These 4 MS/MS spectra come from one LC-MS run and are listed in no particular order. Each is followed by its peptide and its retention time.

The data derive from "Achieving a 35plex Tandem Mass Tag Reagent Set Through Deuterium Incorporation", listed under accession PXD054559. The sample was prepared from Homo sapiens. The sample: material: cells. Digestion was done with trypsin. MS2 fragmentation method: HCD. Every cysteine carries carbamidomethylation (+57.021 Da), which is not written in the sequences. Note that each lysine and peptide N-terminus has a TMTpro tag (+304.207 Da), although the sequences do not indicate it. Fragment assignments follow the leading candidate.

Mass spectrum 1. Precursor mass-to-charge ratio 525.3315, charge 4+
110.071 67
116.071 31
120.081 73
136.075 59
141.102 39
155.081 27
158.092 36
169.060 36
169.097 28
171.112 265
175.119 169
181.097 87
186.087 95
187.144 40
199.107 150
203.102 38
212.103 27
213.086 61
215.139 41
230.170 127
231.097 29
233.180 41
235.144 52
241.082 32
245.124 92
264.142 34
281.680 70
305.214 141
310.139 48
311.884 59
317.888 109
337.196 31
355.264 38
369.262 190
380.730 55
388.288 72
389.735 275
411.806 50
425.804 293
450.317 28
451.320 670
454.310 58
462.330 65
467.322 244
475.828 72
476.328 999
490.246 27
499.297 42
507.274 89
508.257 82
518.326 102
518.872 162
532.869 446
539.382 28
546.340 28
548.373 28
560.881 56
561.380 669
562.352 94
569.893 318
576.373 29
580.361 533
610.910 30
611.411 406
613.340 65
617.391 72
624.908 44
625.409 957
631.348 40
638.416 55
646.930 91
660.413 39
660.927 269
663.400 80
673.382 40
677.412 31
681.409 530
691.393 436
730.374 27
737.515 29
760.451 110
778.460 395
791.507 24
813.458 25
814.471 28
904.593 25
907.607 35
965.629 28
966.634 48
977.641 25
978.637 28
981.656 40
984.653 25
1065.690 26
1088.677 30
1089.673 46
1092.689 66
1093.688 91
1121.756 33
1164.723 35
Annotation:
ion	m/z
y1 +K	451.320
y2 +E	580.361
y3 +T	681.409
y4 +P	778.460
y4 2+	389.735
b1 +K	737.515
b1 2+	369.262
b2 2+ +I	425.804
b3 2+ +T	476.328
b4 2+ +I	532.869
b5 +G	1121.756
b5 2+	561.380
b6 2+ +Q	625.409
b7 2+ +A	660.927
y2-H2O	562.352
y2-H2O 2+	281.680
y3-H2O	663.400
y4-H2O	760.451
y4-H2O 2+	380.730
b3-H2O 2+	467.322
internal AP-CO	141.102
internal GQ-CO	158.092
internal AP	169.097
internal IG	171.112
internal PT-H2O	181.097
internal GQ	186.087
internal IT-CO	187.144
internal PT	199.107
internal TE-CO	203.102
internal TE-H2O	213.086
internal IT	215.139
internal TE	231.097
cleaved tag	305.214
Possible identities:
1. KITIGQAPTEK, probability 0.99
tR = 42.4 min

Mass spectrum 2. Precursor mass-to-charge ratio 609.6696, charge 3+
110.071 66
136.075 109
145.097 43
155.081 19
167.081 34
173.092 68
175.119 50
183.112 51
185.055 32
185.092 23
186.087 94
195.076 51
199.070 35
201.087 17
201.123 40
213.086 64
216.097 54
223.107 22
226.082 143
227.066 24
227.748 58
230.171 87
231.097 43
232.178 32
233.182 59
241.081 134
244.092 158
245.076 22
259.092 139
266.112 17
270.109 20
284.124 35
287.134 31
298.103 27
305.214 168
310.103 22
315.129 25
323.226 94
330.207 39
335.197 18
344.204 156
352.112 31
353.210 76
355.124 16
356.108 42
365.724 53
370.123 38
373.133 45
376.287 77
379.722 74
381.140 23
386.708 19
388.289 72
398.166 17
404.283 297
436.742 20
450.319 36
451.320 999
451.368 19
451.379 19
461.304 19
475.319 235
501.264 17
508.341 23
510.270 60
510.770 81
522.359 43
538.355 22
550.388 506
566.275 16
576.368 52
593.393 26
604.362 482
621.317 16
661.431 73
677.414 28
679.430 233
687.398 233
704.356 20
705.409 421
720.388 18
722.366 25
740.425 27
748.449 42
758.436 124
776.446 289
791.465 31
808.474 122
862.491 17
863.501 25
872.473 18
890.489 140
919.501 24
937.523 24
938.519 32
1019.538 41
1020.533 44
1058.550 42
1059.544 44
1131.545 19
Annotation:
ion	m/z
y1 +K	451.320
y2 +V	550.388
y3 +E	679.430
y4 +E	808.474
y5 +E	937.523
b1 +V	404.283
b2 +A	475.319
b3 +E	604.362
b4 +T	705.409
b5 +A	776.446
b6 +N	890.489
b7 +E	1019.538
y5-H2O	919.501
b4-H2O	687.398
b5-H2O	758.436
b6-H2O	872.473
b8-NH3	1131.545
a1	376.287
a3	576.368
a4	677.414
a5	748.449
a6	862.491
internal TA-CO	145.097
internal TA-H2O	155.081
internal TA	173.092
internal AN	186.087
internal AE	201.087
internal ET-H2O	213.086
internal NE-CO	216.097
internal NE-H2O	226.082
internal ET	231.097
internal EE-H2O	241.081
internal NE	244.092
internal EE	259.092
internal TAN	287.134
internal ANE	315.129
internal NEE-H2O	355.124
internal NEE	373.133
cleaved tag	305.214
b7 M+1	1020.533
Possible identities:
1. VAETANEEEVK, probability 0.99
tR = 27.0 min

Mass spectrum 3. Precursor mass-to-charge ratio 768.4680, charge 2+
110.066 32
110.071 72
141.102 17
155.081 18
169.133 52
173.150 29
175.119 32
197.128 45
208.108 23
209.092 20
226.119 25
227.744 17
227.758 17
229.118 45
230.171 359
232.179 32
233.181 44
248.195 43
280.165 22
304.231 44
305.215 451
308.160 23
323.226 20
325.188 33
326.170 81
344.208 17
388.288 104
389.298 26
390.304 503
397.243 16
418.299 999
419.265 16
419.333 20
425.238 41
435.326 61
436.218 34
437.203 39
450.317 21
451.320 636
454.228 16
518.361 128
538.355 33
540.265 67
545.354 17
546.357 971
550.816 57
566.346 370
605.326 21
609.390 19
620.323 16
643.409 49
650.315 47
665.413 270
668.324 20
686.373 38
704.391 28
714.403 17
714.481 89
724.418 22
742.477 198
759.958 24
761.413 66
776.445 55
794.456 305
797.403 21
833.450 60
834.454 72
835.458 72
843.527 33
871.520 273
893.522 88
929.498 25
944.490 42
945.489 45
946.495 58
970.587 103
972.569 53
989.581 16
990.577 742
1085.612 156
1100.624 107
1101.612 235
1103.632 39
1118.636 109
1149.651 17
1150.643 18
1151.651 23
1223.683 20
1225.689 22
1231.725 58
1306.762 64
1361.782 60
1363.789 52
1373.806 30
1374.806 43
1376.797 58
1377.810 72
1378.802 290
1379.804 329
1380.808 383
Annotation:
ion	m/z
y1 +K	451.320
y2 +D	566.346
y3 +V	665.413
y4 +E	794.456
y5 +V	893.522
y6 +P	990.577
y7 +Q	1118.636
b1 +I	418.299
b2 +Q	546.357
b3 +P	643.409
b4 +V	742.477
b5 +E	871.520
b6 +V	970.587
b7 +D	1085.612
y4-H2O	776.445
y6-H2O	972.569
y7-H2O	1100.624
y7-NH3	1101.612
y7-H2O 2+	550.816
a1	390.304
a2	518.361
a4	714.481
a5	843.527
precursor-NH3 2+	759.958
internal PV-CO	169.133
internal PV	197.128
internal QP	226.119
internal VE	229.118
internal PVE-H2O	308.160
internal QPV	325.188
internal PVE	326.170
internal PVEV	425.238
internal QPVE	454.228
internal PVEVD	540.265
cleaved tag	305.215
Possible identities:
1. IQPVEVDK, probability 0.99
tR = 44.2 min

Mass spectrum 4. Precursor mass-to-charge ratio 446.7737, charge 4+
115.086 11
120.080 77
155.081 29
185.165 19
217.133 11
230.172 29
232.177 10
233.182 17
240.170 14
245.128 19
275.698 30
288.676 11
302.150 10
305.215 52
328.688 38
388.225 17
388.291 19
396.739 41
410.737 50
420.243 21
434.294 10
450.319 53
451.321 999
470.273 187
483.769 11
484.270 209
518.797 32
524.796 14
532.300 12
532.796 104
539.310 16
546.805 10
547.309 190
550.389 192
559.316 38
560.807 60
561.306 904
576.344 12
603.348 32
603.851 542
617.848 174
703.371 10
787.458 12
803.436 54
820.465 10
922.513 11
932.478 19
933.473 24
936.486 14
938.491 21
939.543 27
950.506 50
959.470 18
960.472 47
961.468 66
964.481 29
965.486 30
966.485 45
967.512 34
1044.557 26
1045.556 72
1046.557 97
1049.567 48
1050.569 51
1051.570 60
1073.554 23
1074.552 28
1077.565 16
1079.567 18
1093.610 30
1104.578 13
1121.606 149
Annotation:
ion	m/z
y1 +K	451.321
y2 +V	550.389
y2 2+	275.698
b1 +D	420.243
b2 +R	576.344
b2 2+	288.676
b4 +PF	820.465
b4 2+	410.737
b5 2+ +F	484.270
b6 2+ +P	532.796
b7 +G	1121.606
b7 2+	561.306
b8 2+ +L	617.848
y1-NH3	434.294
b2-NH3	559.316
b3-NH3 2+	328.688
b4-NH3	803.436
b5-NH3	950.506
b7-NH3	1104.578
a7	1093.610
internal PG	155.081
internal PF-CO	217.133
internal PF	245.128
internal FPG	302.150
immonium F	120.080
cleaved tag	305.215
Possible identities:
1. DRPFFPGLVK, probability 0.99
tR = 64.0 min